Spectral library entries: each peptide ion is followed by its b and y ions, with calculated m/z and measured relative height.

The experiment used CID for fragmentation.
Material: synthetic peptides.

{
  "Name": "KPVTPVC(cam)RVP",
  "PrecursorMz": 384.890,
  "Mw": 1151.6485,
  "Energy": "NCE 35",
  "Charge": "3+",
  "Mz": [116.071,163.115,186.124,213.639,215.139,226.155,262.166,266.139,311.700,315.673,325.223,364.200,371.240,391.715,414.723,426.271,464.258,469.766,512.784,519.300,523.324,531.271,622.392,630.339,727.392,782.423,927.508],
  "abundance": [5,1,1,1,1,2,34,17,38,1,2,18,11,3,4,13,2,6,7,36,22,100,6,3,1,1,1],
  "ann": ["y1","b3++","y3++","b4++","y2","b2","b5++","y4++","b6++","y5++","b3","y6++","y3","b7++","y7++","b4","y8++","b8++","y9++","b9++","b5","y4","b6","y5","y6","b7","y8"]
}

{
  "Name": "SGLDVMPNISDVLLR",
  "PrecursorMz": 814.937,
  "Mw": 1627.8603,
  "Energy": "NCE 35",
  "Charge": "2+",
  "Mz": [258.145,288.203,373.172,401.287,465.274,472.240,500.355,513.801,579.321,603.281,615.382,628.855,686.369,700.333,702.414,742.911,771.421,815.499,927.460,929.541,1014.492,1026.594,1129.519,1157.635,1228.588,1256.703,1341.672,1371.730,1454.756],
  "abundance": [1,1,7,2,1,13,3,1,2,25,2,1,1,1,10,1,1,1,4,2,1,100,2,41,3,4,1,1,2],
  "ann": ["b3","y2","b4","y3","y8++","b5","y4","y9++","y10++","b6","y5","y11++","y12++","b7","y6","y13++","y14++","y7","b9","y8","b10","y9","b11","y10","b12","y11","b13","y12","b14"]
}

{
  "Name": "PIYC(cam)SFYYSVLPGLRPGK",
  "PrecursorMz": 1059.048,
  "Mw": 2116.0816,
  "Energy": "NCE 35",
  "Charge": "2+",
  "Mz": [301.187,374.207,457.288,512.319,534.238,570.372,621.270,627.394,675.382,724.446,748.917,768.339,792.433,837.531,872.448,931.402,936.599,953.980,957.485,985.995,1010.522,1023.631,1094.465,1181.497,1186.694,1280.566,1349.758,1393.650,1490.702,1496.826,1547.724,1583.858,1660.808,1743.889,1816.909,1906.952,1913.962,1970.983],
  "abundance": [1,2,5,1,3,1,1,4,1,100,2,5,1,34,5,10,11,20,2,5,4,24,10,3,23,3,15,17,1,6,1,6,3,3,6,1,1,1],
  "ann": ["y3","b3","y4","y10++","b4","y5","b5","y6","y12++","y7","y13++","b6","y14++","y8","y15++","b7","y9","y16++","b16++","b17++","y17++","y10","b8","b9","y11","b10","y12","b11","b12","y13","b13","y14","b14","y15","b15","y16","b16","b17"]
}

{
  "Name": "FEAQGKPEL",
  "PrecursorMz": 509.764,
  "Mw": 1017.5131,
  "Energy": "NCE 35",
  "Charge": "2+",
  "Mz": [243.650,261.145,272.160,277.118,331.169,336.190,348.155,358.197,371.708,379.695,444.217,476.214,486.292,533.235,543.314,661.330,671.372,742.409,758.383,871.452,887.426],
  "abundance": [2,1,1,61,1,1,20,23,11,1,15,18,7,3,56,14,17,100,2,4,9],
  "ann": ["y4++","y2","y5++","b2","b6++","y6++","b3","y3","y7++","b7++","b8++","b4","y4","b5","y5","b6","y6","y7","b7","y8","b8"]
}

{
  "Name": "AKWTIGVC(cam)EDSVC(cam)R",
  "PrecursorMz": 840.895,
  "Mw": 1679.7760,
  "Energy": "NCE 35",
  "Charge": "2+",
  "Mz": [335.150,386.219,434.218,463.179,487.266,512.713,521.250,523.260,541.224,580.774,597.766,600.350,636.277,648.290,657.372,673.824,741.329,753.839,756.440,765.320,805.377,916.471,925.350,1024.419,1045.514,1081.440,1160.541,1194.524,1247.573,1295.572,1346.641,1481.651,1506.672,1609.746],
  "abundance": [2,6,1,1,6,1,19,1,1,1,4,18,7,1,3,1,9,1,19,6,6,2,44,14,4,100,13,25,1,26,2,14,3,1],
  "ann": ["y2","b3","y3","y7++","b4","y8++","y4","b9++","y9++","b10++","y10++","b5","y5","y11++","b6","b12++","y12++","b13++","b7","y6","y13++","b8","y7","y8","b9","y9","b10","y10","b11","y11","b12","y12","b13","y13"]
}

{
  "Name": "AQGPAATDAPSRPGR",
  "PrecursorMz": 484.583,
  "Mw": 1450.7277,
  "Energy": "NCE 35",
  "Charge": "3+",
  "Mz": [165.100,175.119,200.103,232.140,243.151,257.124,286.667,329.193,335.193,354.177,370.712,425.214,428.225,478.749,496.251,514.268,549.786,572.326,597.299,598.313,610.805,626.823,639.315,669.379,690.853,712.326,740.416,783.363,855.443,956.491],
  "abundance": [1,1,14,1,1,3,1,1,1,1,18,2,2,12,1,7,3,1,1,14,1,100,1,3,1,3,1,1,1,1],
  "ann": ["y3++","y1","b2","y2","y4++","b3","y5++","y3","y6++","b4","y7++","b5","y8++","y9++","b6","y10++","y11++","y5","b7","y12++","b13++","y13++","b14++","y6","y14++","b8","y7","b9","y8","y9"]
}

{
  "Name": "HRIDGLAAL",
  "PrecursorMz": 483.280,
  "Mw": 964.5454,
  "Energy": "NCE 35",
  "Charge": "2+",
  "Mz": [203.139,261.643,274.176,290.154,294.167,346.696,382.214,387.260,407.251,417.733,444.282,522.278,559.309,579.300,672.393,692.384,763.421,828.494,834.458],
  "abundance": [5,1,1,1,2,5,50,1,1,100,1,4,1,1,1,8,15,1,7],
  "ann": ["y2","b4++","y3","b5++","b2","b6++","b7++","y4","b3","b8++","y5","b4","y6","b5","y7","b6","b7","y8","b8"]
}

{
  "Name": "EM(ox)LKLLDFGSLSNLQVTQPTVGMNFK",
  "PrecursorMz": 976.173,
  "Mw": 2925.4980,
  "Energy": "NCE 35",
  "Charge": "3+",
  "Mz": [294.181,316.178,348.181,390.169,408.224,430.233,447.231,511.260,518.264,532.278,539.265,561.784,575.794,596.286,611.318,631.348,632.336,675.348,695.354,731.890,732.874,744.432,789.416,796.402,832.427,853.445,859.459,893.455,902.979,932.485,1006.528,1017.532,1021.514,1034.530,1063.549,1066.059,1092.044,1116.583,1122.561,1148.586,1150.581,1166.117,1194.628,1205.128,1221.630,1260.148,1263.665,1269.175,1325.717,1349.688,1350.697,1399.235,1462.772,1464.740,1576.815,1577.824,1663.847,1705.883,1776.931,1804.951,1905.999],
  "abundance": [1,1,1,1,4,1,1,1,1,1,2,1,1,16,1,2,1,3,4,3,2,4,13,4,5,9,7,100,21,7,4,37,13,3,2,3,3,3,35,3,3,7,5,3,16,2,4,2,1,10,8,2,2,3,1,5,1,1,1,1,1],
  "ann": ["y2","b5++","y6++","b3","y3","b7++","y8++","y9++","b4","b9++","y4","y10++","b10++","y5","y11++","b5","b11++","y12++","y6","y13++","b13++","b6","b14++","y7","y15++","b15++","b7","y8","b16++","y17++","b8","b18++","y9","y19++","b9","b19++","y20++","b20++","y10","y21++","b10","b21++","b22++","y22++","y11","b23++","b11","y23++","y24++","y12","b12","y25++","y13","b13","y14","b14","y15","b15","y16","b16","b17"]
}

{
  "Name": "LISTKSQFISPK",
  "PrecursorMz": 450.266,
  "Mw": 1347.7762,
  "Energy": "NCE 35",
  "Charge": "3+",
  "Mz": [147.113,166.102,222.644,227.175,244.166,272.179,296.179,314.207,315.695,331.198,360.208,379.724,403.724,415.255,444.282,453.258,467.771,509.800,518.295,553.316,591.350,618.353,630.382,719.409,758.441,806.441,905.509,934.536,1035.583],
  "abundance": [1,1,1,100,2,1,1,3,1,6,1,2,1,1,3,1,6,1,10,16,5,24,1,1,1,3,1,1,1],
  "ann": ["y1","y3++","y4++","b2","y2","b5++","y5++","b3","b6++","y3","y6++","b7++","y7++","b4","y4","b8++","y8++","b9++","y9++","b10++","y5","y11++","b6","y6","b7","y7","b8","y8","y9"]
}

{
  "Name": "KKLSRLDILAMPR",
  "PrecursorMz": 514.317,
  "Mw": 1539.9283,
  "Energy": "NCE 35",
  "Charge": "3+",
  "Mz": [175.119,202.110,229.160,257.197,272.172,294.170,307.211,350.712,363.753,370.281,403.212,408.226,421.266,457.313,464.768,474.249,477.808,534.350,542.818,569.869,586.334,587.333,613.414,635.389,642.876,700.417,706.924,726.498,815.444,841.525,928.528,954.609,1067.693,1138.731,1171.662],
  "abundance": [2,1,1,1,2,1,1,1,1,1,3,1,11,3,1,9,6,7,2,3,9,8,1,4,65,11,100,1,1,1,1,1,1,1,1],
  "ann": ["y1","y3++","b4++","b2","y2","y5++","b5++","y6++","b6++","b3","y3","y7++","b7++","b4","y8++","y4","b8++","b9++","y9++","b10++","y10++","y5","b5","b11++","y11++","y6","y12++","b6","y7","b7","y8","b8","b9","b10","y10"]
}

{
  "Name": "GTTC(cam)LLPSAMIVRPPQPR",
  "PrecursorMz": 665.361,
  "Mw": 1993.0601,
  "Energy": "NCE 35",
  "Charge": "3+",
  "Mz": [249.145,260.124,272.172,420.155,425.256,481.798,497.283,533.239,547.319,582.837,594.336,626.353,646.323,674.880,731.422,743.376,749.399,750.437,787.964,797.926,830.408,849.505,861.955,867.979,901.445,962.589,1032.485,1093.630,1145.569,1164.667,1244.638],
  "abundance": [1,1,1,2,2,1,2,6,1,2,2,2,18,100,45,1,1,1,14,1,1,1,1,17,2,1,1,1,1,1,1],
  "ann": ["y4++","b3","y2","b4","y7++","y8++","y4","b5","y9++","y10++","y5","y11++","b6","y12++","y13++","b7","b14++","y6","y14++","b15++","b8","y7","b16++","y15++","b9","y8","b10","y9","b11","y10","b12"]
}

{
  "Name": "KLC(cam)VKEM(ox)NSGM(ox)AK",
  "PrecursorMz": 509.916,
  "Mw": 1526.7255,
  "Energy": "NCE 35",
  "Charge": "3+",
  "Mz": [147.113,183.096,218.150,242.186,251.146,255.123,312.145,315.194,365.185,379.715,385.662,402.217,422.207,450.184,453.233,501.285,509.239,510.254,514.231,553.770,563.765,582.281,623.282,629.380,643.781,655.799,691.317,700.323,758.423,770.317,899.360,905.458,1019.501,1027.455,1106.533,1126.523,1163.555,1286.554],
  "abundance": [1,1,2,3,1,1,1,1,1,2,3,3,7,3,3,36,1,1,1,1,13,1,7,4,69,3,10,100,2,3,3,1,1,1,1,1,1,1],
  "ann": ["y1","y3++","y2","b2","b4++","y5++","y6++","b5++","y3","b6++","y7++","b3","y4","y8++","b7++","b4","y5","b8++","y9++","b9++","y10++","b10++","y6","b5","y11++","b11++","b12++","y12++","b6","y7","y8","b7","b8","y9","b9","y10","b10","y11"]
}

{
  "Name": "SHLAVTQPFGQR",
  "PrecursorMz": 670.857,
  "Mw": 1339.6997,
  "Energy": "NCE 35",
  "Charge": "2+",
  "Mz": [225.098,303.178,305.171,338.182,360.199,366.693,369.201,409.219,417.727,466.751,491.261,502.270,507.267,508.288,558.812,583.801,604.320,609.336,627.341,732.379,737.394,833.426,834.447,932.495,981.515,1003.532,1038.537,1116.616,1166.595],
  "abundance": [27,2,1,41,5,1,1,27,1,1,1,1,3,56,4,1,89,23,6,31,49,100,28,53,6,78,1,61,4],
  "ann": ["b2","y2","b6++","b3","y3","y6++","b7++","b4","b8++","y8++","b9++","y9++","y4","b5","y10++","b11++","y5","b6","y11++","y6","b7","y7","b8","y8","b9","y9","b10","y10","b11"]
}

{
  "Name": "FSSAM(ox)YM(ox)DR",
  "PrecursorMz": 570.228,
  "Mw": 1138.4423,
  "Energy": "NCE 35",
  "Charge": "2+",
  "Mz": [175.119,235.108,290.146,300.626,322.140,374.144,393.177,409.662,437.181,453.178,496.694,540.212,600.245,703.276,747.280,818.317,850.311,905.349,965.338,992.381],
  "abundance": [5,24,12,1,3,21,6,8,23,81,31,15,81,5,70,44,4,100,9,15],
  "ann": ["y1","b2","y2","y4++","b3","y5++","b4","y6++","y3","y7++","y8++","b5","y4","b6","y5","y6","b7","y7","b8","y8"]
}